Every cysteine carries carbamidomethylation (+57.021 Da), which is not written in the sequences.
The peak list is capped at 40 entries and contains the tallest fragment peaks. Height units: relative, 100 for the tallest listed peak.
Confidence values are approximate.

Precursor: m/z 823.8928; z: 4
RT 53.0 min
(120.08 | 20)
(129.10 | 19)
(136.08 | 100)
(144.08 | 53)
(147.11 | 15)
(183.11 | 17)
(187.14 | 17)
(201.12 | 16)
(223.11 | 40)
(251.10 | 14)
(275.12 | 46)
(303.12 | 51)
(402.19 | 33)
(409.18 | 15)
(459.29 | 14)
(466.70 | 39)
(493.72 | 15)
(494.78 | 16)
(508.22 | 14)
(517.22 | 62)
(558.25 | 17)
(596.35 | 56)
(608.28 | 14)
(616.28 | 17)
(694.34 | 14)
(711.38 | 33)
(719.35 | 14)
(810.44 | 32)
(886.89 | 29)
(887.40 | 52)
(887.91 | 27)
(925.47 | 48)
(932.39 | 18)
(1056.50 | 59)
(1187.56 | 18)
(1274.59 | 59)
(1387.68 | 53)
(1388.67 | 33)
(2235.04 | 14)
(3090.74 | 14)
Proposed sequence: [+42.0106]-MMVDKDGDVTVTNDGATILSMMDVDHQIAK, probability 90%
Calculated monoisotopic mass: 3291.5131 Da; Precursor mass error: +8.8 ppm; Cleavages seen: 11 of 29; Source protein: T-complex protein 1 subunit epsilon (CCT5, P48643); Protein's organism: Homo sapiens; Precursor neutral mass: 3291.542 Da; Order not shown by the fragments: M1-V9, T10-I18, Q27-A29
Marked peaks: 517.22 is b9^2+, 1056.50 is y9, 1274.59 is y11, 596.35 is y5, 1387.68 is y12, 925.47 is y8, 711.38 is y6, 810.44 is y7, 129.10 is y1-H2O, 1187.56 is y10, 201.12 is y2-NH3, 147.11 is y1, 608.28 is b11-H2O^2+, 508.22 is b9-H2O^2+, 459.29 is y4, 694.34 is y12^2+

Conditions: The sample under study is from Homo sapiens. Proteolytic enzyme: trypsin. MS/MS fragmentation: HCD.